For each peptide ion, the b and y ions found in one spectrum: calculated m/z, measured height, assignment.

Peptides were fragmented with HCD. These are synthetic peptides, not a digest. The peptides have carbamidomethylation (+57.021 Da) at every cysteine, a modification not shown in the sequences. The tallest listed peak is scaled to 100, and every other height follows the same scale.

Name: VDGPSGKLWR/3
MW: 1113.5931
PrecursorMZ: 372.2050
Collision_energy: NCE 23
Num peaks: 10
175.119 2 y_1
215.103 7 b_2
361.198 2 y_2
373.719 1 y_6(2+)
422.245 10 y_7(2+)
450.756 64 y_8(2+)
474.282 3 y_3
508.270 100 y_9(2+)
659.399 3 y_5
746.431 4 y_6

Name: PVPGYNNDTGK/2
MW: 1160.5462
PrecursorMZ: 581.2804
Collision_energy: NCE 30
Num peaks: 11
147.113 2 y_1
197.128 18 b_2
204.134 2 y_2
305.182 7 y_3
483.220 100 y_9(2+)
532.754 2 y_10(2+)
534.252 2 y_5
648.295 3 y_6
811.358 5 y_7
868.380 13 y_8
965.432 64 y_9

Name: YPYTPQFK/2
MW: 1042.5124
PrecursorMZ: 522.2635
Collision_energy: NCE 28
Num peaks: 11
147.113 4 y_1
261.123 26 b_2
294.181 7 y_2
424.187 3 b_3
440.732 100 y_7(2+)
519.293 39 y_4
525.234 2 b_4
620.340 34 y_5
750.346 2 b_6
783.404 49 y_6
880.456 27 y_7

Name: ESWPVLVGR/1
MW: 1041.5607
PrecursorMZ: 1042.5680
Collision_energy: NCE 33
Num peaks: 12
175.119 65 y_1
232.140 26 y_2
331.209 17 y_3
403.161 25 b_3
444.293 18 y_4
500.214 29 b_4
599.282 19 b_5
640.414 40 y_6
712.366 19 b_6
811.435 13 b_7
826.493 18 y_7
913.525 100 y_8

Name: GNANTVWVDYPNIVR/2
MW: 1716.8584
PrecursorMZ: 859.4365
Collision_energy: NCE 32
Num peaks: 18
172.072 11 b_2
175.119 7 y_1
243.109 6 b_3
274.187 5 y_2
357.152 3 b_4
458.199 5 b_5
501.314 1 y_4
557.268 5 b_6
598.367 25 y_5
743.347 2 b_7
761.430 62 y_6
842.416 2 b_8
876.457 37 y_7
975.526 37 y_8
1161.605 100 y_9
1260.674 23 y_10
1361.721 10 y_11
1475.764 4 y_12

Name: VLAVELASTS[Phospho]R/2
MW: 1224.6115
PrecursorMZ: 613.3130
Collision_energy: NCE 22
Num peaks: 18
175.119 4 y_1
213.160 62 b_2
284.197 65 b_3
383.265 25 b_4
443.165 3 y_3
471.718 3 y_8(2+)
507.237 11 y_9(2+)
512.308 25 b_5
530.197 44 y_4
563.779 13 y_10(2+)
601.234 51 y_5
625.392 20 b_6
696.429 17 b_7
714.318 42 y_6
783.461 3 b_8
843.361 73 y_7
942.429 46 y_8
1013.466 100 y_9